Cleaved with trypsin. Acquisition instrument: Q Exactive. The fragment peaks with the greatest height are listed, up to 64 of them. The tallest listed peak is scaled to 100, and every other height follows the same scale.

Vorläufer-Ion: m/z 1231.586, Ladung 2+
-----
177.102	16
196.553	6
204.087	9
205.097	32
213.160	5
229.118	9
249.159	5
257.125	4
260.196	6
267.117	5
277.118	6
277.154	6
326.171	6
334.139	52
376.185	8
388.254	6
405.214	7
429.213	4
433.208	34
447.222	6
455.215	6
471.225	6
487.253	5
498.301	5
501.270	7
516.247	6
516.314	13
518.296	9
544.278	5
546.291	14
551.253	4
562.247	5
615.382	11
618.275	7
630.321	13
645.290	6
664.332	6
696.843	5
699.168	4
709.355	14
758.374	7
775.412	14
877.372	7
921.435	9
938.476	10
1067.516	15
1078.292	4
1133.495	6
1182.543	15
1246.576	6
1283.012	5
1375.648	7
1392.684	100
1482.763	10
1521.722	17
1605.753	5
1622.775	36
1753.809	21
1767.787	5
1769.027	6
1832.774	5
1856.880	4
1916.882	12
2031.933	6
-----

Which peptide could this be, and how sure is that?
GFEVLYMTEPIDEYC[Carbamidomethyl]VQQLK
Confidence in the match: near certain
Next best: n/a

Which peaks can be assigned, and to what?
1392.684 (y11) | 334.139 (b3) | 1622.775 (y13) | 433.208 (b4) | 205.097 (b2) | 1753.809 (y14) | 1521.722 (y12) | 177.102 (a2) | 1182.543 (y9) | 1067.516 (y8) | 546.291 (b5) | 775.412 (y6) | 709.355 (b6) | 516.314 (y4) | 1916.882 (y15) | 615.382 (y5) | 938.476 (y7) | 229.118 (internal-EV) | 518.296 (a5) | 376.185 (internal-FEV) | 405.214 (a4) | 618.275 (internal-PIDEY) | 1375.648 (y11-NH3) | 277.118 (internal-FE) | 326.171 (internal-PID) | 260.196 (y2) | 277.154 (internal-LY) | 455.215 (internal-EPID) | 388.254 (y3) | 696.843 (y11^2+) | 249.159 (internal-LY-CO) | 498.301 (y4-H2O) | 213.160 (internal-VL) | 1605.753 (y13-NH3) | 257.125 (internal-QQ)

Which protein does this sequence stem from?
Heat shock protein 90, alpha (cytosolic), class B member 1 (HSP90AB1, A0A671UEE4), residues 564 to 583; number of other genes with the same peptide: 1.

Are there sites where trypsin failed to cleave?
Count: 0.